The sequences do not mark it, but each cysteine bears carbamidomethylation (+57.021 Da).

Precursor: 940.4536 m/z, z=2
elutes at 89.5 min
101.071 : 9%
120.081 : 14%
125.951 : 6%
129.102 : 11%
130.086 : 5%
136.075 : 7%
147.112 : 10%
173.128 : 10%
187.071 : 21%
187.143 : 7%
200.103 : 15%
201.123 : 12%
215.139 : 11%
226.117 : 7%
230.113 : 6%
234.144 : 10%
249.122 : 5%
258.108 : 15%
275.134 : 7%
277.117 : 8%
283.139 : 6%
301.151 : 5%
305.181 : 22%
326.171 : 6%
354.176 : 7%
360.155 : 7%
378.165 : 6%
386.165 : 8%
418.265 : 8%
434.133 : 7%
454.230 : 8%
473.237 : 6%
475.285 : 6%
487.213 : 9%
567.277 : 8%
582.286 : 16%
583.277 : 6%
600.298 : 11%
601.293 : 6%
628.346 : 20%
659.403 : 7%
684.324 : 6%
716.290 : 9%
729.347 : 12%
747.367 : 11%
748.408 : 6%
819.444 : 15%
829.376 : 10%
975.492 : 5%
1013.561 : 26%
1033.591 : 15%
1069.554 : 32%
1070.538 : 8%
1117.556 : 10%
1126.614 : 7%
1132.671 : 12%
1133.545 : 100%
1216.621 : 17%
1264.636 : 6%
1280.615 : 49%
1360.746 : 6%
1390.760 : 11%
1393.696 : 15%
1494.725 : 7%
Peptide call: GEAQTLFPDM(+15.99)DQLIASK
Match probability: 90%
Alternative assignments: nothing close
Modifications: oxidation on M10
Formula: C81H130N20O29S
Calculated monoisotopic mass: 1878.9033 Da
Share of listed intensity explained: 64%
Taxon: Marchantia polymorpha
Observed mass: 1878.893 Da
Stretches of unproven order: G1-E2, P8-D11, Q12-L13
Assigned peaks:
101.071: imm. Q
120.081: imm. F
129.102: y1-H2O
130.086: y1-NH3
147.112: y1
187.071: b2
187.143: int TL-CO
200.103: int AQ
215.139: int TL
230.113: a3
234.144: y2
258.108: b3
283.139: int AQT-H2O
301.151: int AQT
305.181: y3
360.155: int FPD
386.165: b4
418.265: y4
473.237: int LFPD
487.213: b5
567.277: y10++
582.286: b6-H2O
583.277: b6-NH3
600.298: b6
659.403: y6
716.290: int PDM(+15.99)DQL
729.347: b7-H2O
747.367: b7
1069.554: y10-CH4SO
1133.545: y10
1216.621: y11-CH4SO
1280.615: y11
1393.696: y12

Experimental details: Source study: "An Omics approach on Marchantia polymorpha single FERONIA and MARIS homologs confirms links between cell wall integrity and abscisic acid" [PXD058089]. The sample under study is from Marchantia polymorpha. Recorded for this sample: run type: fraction series; material: thallus with rhizoids; pooled conditions: Tak-1, Tak-2, Mpfer-1, Mpmri-1; extract: strong cation exchange fractionation; fraction: SCX fraction 5. Protein digestion was performed with trypsin. Acquired on Q Exactive Plus with HCD.